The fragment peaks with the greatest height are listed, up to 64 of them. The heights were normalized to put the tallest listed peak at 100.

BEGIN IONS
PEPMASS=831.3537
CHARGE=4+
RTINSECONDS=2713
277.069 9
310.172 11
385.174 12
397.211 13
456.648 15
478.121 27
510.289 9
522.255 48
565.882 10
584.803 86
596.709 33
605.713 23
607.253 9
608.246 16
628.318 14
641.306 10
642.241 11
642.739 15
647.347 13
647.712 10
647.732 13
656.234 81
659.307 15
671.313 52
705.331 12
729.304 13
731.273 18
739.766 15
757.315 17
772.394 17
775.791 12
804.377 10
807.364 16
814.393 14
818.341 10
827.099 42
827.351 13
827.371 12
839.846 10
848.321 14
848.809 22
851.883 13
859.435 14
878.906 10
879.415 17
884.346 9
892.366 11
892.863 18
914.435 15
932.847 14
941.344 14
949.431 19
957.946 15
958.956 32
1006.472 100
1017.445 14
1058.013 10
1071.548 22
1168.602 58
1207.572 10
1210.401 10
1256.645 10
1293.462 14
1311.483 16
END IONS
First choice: C(cam)DDSPRT(ph)PSNTPSAEADWSPGLELHPDYK
Reliability: 0.80
Alternatives: C(cam)DDSPRTPS(ph)NTPSAEADWSPGLELHPDYK [0.15]; C(cam)DDS(ph)PRTPSNTPSAEADWSPGLELHPDYK [0.05]
Protein: Deoxynucleoside triphosphate triphosphohydrolase SAMHD1 (SAMHD1, Q9Y3Z3)
Protein positions: 15-43
Taxon: Homo sapiens
Measured neutral mass: 3321.386 Da
Ions assigned for the first candidate: 310.172 = y2 | 385.174 = int PSAE | 456.648 = b7^2 | 478.121 = b4 | 510.289 = int PGLEL | 522.255 = y4 | 584.803 = y10^2 | 596.709 = b10-H2O^2 | 605.713 = b10^2 | 607.253 = b11-H3PO4^2 | 628.318 = y11^2 | 641.306 = y5-H2O | 647.347 = int PGLELH | 647.732 = b11-NH3^2 | 656.234 = b11^2 | 659.307 = y5 | 671.313 = y18^3 | 731.273 = b6 | 739.766 = b13-NH3^2 | 772.394 = y6 | 804.377 = y22^3 | 814.393 = y14^2 | 827.099 = prec-NH3^4 | 827.351 = prec-NH3^4 isotope | 848.321 = b15^2 | 878.906 = y15^2 | 879.415 = y15^2 isotope | 892.366 = b17-H3PO4^2 | 892.863 = b17-H3PO4^2 isotope | 914.435 = y16^2 | 932.847 = b17-NH3^2 | 941.344 = b17^2 | 949.431 = y17-NH3^2 | 957.946 = y17^2 | 1006.472 = y18^2 | 1071.548 = y9 | 1168.602 = y10 | 1210.401 = b10 | 1293.462 = b11-H2O | 1311.483 = b11

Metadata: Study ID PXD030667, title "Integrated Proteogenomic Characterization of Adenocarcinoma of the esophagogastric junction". The specimen is from Homo sapiens. The protein sample was treated with trypsin for digestion. Acquisition was done on autoflex.